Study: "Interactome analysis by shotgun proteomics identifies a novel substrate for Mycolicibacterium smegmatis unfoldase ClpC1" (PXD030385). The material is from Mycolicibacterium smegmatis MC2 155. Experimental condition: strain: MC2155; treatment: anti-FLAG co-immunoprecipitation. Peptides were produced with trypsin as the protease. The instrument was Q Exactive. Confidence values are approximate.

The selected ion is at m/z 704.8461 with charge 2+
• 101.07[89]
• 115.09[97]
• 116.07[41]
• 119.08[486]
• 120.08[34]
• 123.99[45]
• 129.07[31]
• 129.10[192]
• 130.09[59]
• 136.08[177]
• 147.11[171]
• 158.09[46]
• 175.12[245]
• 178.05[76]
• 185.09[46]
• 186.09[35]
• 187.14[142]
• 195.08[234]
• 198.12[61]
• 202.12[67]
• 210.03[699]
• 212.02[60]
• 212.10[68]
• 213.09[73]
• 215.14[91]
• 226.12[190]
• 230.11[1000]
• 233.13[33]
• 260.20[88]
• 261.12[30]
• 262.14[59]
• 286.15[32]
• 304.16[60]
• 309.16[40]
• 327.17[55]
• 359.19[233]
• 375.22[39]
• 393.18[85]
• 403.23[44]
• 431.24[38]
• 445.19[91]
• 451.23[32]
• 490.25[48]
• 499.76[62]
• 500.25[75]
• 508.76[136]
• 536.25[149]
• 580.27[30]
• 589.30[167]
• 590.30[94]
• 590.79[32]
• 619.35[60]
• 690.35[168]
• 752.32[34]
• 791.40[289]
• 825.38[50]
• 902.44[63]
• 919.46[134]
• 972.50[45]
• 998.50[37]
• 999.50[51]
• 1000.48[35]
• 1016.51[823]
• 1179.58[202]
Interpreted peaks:
101.07	immonium Q
136.08	immonium Y
158.09	y1-NH3
175.12	y1
198.12	int(PQ-CO)
202.12	a2
212.10	b2-H2O
213.09	b2-NH3
226.12	int(PQ)
230.11	b2
233.13	int(YP-CO)
261.12	int(YP)
286.15	y2-NH3
309.16	int(PQT-H2O)
327.17	int(PQT)
393.18	b3
431.24	y3
451.23	y8-H2O++
499.76	y9-H2O++
500.25	y9-NH3++
508.76	y9++
589.30	y5
590.30	y10++
690.35	y6
791.40	y7
902.44	y8-NH3
919.46	y8
998.50	y9-H2O
999.50	y9-NH3
1016.51	y9
1179.58	y10
Candidate: TQYPQTTGTQQR
Posterior probability: 0.99
Elemental formula: C58H93N19O22
Error: +2.4 ppm
Matched intensity: 56%
Bonds covered: 8 of 11
Observed mass: 1407.678 Da